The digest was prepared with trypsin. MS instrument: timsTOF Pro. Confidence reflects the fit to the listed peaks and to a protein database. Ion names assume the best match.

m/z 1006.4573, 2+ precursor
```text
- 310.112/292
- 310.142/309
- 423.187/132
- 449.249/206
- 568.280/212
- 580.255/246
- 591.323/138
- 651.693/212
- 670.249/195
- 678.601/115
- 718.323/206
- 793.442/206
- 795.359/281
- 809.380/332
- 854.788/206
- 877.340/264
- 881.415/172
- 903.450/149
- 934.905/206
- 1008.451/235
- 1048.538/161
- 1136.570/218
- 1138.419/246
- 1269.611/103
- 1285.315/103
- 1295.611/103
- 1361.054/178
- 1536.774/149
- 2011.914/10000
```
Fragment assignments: y4 (580.255); y6 +C[+57.0215]H (877.340); y13^2 (795.359); b3 +HDG (310.112); b10 (1048.538); b11^2 +S (568.280); b12 +C[+57.0215] (1295.611)
Best match: HDGIPVLSQTSC[+57.0215]HC[+57.0215]IC[+57.0215]K, probability 0.90
Calculated mass: 2010.9074 Da
Precursor error: -3.6 ppm
Bonds covered: 6 of 16
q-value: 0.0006
Stretches of unproven order: H1-G3, P5-T10, C14-K17